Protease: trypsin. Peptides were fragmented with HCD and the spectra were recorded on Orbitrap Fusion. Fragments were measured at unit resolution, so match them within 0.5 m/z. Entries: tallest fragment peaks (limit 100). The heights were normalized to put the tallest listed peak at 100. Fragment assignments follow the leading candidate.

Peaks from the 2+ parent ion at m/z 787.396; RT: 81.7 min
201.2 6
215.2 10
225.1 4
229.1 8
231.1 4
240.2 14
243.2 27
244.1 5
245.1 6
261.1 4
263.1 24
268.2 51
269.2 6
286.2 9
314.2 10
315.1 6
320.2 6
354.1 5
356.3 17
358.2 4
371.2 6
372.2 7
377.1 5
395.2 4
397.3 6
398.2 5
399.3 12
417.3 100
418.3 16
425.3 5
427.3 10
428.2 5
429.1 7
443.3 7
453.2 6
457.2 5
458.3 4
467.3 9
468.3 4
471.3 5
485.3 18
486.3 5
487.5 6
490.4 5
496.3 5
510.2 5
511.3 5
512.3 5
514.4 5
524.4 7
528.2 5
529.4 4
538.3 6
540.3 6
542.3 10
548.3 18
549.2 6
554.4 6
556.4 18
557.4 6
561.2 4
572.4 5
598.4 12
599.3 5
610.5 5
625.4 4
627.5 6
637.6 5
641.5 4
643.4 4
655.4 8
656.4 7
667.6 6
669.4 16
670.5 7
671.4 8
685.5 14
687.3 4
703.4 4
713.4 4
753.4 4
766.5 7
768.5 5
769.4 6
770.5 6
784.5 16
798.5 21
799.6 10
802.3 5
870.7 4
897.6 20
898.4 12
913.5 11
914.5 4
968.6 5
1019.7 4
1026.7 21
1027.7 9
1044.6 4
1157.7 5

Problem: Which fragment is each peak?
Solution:
ion	m/z
y2	263.1
y3	320.2
y4	417.3
y5	548.3
b2	243.2
b3	356.3
b4	485.3
b5	598.4
b6	669.4
b7	798.5
b8	897.6
b9	1026.7
b10	1157.7
y2-H2O	245.1
y4-H2O	399.3
b2-H2O	225.1
b4-H2O	467.3
a2	215.2
a4	457.2
a6	641.5
a7	770.5
y4+i	418.3
b4+i	486.3
y5+i	549.2
b5+i	599.3
b6+i	670.5
b7+i	799.6
b8+i	898.4
b9+i	1027.7

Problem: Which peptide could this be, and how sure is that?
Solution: LELELAEVEMPGLM, 0.99

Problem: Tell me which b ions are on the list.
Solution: b2, b3, b4, b5, b6, b7, b8, b9 and b10.

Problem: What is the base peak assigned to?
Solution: m/z 417.3 = y4; the last 4 residues (PGLM), charge 1+.

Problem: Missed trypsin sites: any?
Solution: None present.

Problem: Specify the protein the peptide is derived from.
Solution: Adenosylhomocysteinase 1 (SAHH1, O23255), residues 27 to 40 (not unique: other genes encoding it, 2).